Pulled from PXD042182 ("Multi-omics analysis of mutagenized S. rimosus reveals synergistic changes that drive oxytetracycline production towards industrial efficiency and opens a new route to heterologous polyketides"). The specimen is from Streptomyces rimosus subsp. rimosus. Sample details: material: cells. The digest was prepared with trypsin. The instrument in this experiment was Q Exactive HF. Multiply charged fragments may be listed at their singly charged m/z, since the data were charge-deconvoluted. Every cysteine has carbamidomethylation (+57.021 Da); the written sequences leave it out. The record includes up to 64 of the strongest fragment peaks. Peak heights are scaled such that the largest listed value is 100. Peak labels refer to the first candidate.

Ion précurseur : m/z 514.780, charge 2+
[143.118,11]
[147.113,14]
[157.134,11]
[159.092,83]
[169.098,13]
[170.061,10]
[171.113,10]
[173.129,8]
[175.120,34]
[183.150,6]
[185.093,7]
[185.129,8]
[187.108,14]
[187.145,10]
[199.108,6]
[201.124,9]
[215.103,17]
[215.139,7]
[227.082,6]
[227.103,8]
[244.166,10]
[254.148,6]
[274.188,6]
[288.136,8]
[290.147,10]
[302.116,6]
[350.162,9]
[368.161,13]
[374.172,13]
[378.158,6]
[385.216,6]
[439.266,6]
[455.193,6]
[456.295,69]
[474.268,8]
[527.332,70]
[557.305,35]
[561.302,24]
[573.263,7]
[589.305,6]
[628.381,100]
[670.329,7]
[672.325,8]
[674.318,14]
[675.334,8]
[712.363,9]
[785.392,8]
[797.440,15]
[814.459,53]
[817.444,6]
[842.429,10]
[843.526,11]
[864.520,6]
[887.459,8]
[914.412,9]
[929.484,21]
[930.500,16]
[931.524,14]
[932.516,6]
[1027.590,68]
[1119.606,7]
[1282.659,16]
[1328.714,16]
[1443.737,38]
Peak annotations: {"y1": 175.120, "y4": 456.295, "y5": 527.332, "y6": 628.381, "y7": 814.459, "y8": 929.484, "b2": 215.103, "b5": 573.263, "b6": 670.329, "y4-17": 439.266, "y7-17": 797.440, "a2": 187.108, "int AL-28": 157.134, "int AP": 169.098, "int AL": 185.129, "int WT": 288.136, "int DW": 302.116, "imm. W": 159.092}
Proposed sequence: VDWTAPALR
Est. probability: 99%
PTMs: none
Chemical formula: C47H73N13O13
Calculated monoisotopic mass: 1027.5451 Da
Matched intensity: 50%
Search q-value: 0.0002
Protein: Methionyl-tRNA formyltransferase (fmt, A0ABY3ZBV3)
Position in protein: 212-220
Protein's organism: Streptomyces rimosus
Order not fixed by the main ion series: A7-L8